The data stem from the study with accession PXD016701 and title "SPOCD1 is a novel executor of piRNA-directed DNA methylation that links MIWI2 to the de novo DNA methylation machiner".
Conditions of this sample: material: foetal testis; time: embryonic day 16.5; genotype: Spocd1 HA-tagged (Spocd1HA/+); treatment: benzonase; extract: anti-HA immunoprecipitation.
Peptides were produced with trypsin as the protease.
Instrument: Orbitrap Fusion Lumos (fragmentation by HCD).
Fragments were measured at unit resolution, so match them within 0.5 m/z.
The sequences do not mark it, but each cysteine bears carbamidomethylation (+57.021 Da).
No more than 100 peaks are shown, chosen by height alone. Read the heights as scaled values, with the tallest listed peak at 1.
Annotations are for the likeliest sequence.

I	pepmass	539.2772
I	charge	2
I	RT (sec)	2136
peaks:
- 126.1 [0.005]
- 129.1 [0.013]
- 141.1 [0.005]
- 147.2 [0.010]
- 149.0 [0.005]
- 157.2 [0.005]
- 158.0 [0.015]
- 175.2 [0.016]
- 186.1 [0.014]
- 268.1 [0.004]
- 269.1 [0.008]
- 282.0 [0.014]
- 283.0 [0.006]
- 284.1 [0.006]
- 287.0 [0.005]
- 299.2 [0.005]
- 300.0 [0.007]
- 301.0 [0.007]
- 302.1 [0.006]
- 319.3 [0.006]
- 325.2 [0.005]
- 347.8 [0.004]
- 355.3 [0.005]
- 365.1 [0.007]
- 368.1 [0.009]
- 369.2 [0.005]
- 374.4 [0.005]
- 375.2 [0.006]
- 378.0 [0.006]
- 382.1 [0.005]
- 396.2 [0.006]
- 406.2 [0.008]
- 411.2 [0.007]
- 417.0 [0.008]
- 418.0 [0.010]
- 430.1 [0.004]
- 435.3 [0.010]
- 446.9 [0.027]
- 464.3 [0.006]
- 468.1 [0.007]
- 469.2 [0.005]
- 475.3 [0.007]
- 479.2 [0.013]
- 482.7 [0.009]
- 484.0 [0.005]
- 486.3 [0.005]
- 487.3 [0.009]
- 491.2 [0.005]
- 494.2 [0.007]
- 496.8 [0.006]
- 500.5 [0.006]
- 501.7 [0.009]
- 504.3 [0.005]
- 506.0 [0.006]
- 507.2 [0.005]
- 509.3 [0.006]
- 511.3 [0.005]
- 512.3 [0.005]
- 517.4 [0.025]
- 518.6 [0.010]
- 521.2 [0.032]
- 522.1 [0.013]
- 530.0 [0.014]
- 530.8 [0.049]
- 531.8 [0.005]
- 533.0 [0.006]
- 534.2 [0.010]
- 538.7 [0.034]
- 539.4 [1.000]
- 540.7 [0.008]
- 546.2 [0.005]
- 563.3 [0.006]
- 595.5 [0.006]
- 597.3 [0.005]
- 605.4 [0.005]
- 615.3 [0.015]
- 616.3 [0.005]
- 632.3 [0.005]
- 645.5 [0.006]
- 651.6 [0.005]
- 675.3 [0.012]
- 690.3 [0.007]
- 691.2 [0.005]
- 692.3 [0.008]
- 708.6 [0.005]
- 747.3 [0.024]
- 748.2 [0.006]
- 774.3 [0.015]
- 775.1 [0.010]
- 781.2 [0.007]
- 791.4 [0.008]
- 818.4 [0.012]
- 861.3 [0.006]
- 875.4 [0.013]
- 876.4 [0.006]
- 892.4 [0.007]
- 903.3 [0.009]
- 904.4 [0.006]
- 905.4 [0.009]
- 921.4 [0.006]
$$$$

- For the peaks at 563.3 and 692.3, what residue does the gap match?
  A residue mass of 129.0, that of glutamate (E), matches the observed gap of 129.0.

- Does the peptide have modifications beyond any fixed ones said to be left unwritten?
  Negative.

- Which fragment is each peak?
  m/z 446.9: y7^2+
m/z 747.3: b7
m/z 175.2: y1
m/z 186.1: b2
m/z 791.4: y6
m/z 692.3: y5
m/z 269.1: b3-H2O
m/z 892.4: y7
m/z 563.3: y4
m/z 748.2: b7 isotope
m/z 287.0: b3

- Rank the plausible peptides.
  NATVEMTRR
Posterior probability: 99%